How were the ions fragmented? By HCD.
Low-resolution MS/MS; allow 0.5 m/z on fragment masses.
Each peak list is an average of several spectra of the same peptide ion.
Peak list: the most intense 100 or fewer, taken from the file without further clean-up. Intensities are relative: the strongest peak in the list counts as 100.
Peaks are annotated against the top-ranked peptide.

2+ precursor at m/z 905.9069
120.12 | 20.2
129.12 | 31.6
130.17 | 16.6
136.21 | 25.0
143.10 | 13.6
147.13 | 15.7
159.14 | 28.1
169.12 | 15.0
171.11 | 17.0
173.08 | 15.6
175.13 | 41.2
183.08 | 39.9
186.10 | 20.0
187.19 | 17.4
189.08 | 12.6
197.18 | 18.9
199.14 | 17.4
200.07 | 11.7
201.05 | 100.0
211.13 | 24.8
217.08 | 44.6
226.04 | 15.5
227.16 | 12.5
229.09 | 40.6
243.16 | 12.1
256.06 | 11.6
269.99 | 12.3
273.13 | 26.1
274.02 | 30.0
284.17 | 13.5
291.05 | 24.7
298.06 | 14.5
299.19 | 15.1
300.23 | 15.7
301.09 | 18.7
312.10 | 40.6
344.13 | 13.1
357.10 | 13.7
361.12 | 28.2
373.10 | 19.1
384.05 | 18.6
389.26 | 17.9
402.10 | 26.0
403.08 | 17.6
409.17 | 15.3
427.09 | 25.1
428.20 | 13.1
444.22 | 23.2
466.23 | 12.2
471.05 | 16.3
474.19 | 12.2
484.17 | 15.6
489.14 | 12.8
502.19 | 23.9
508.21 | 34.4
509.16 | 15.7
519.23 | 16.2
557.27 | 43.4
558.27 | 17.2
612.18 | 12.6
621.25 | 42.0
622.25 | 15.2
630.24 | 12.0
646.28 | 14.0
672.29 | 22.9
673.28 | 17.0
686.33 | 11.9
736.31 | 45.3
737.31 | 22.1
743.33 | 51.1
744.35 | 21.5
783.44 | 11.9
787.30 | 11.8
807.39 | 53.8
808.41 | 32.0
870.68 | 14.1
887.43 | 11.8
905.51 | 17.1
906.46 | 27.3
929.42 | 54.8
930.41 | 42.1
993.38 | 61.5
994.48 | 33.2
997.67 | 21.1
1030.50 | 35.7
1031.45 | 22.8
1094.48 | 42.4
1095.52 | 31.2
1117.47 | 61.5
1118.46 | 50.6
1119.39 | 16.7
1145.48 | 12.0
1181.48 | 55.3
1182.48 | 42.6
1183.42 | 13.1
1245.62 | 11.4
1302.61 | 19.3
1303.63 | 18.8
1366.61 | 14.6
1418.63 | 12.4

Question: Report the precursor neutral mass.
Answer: The neutral mass is 1809.799 Da, from (m/z − 1.00728) × 2.

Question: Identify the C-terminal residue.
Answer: Arginine, written R.

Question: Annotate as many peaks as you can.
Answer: y1 +R 175.13 | y2 +W 361.12 | y3 +M[Oxidation] 508.21 | y4 +I 621.25 | y5 +D 736.31 | y6 +A 807.39 | y7 +W 993.38 | y8 +T 1094.48 | y9 +S 1181.48 | y11 +GQ 1366.61 | b2 +EV 229.09 | b5 +TDG 502.19 | b6 +Q 630.24 | y2-NH3 344.13 | b2-H2O 211.13 | b3-H2O 312.10 | b4-H2O 427.09 | b5-H2O 484.17 | b6-H2O 612.18 | a2 201.05 | a5 474.19 | imm(W) 159.14 | y3 M+1 509.16 | y4 M+1 622.25 | y5 M+1 737.31 | y6 M+1 808.41 | y7 M+1 994.48 | y8 M+1 1095.52 | y9 M+1 1182.48

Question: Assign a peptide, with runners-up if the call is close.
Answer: {"EVTDGQSTWADIM[Oxidation]WR": "confident"}

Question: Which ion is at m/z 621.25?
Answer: m/z 621.25 is assigned as y4, that is, the last 4 residues (IMWR), charge 1+.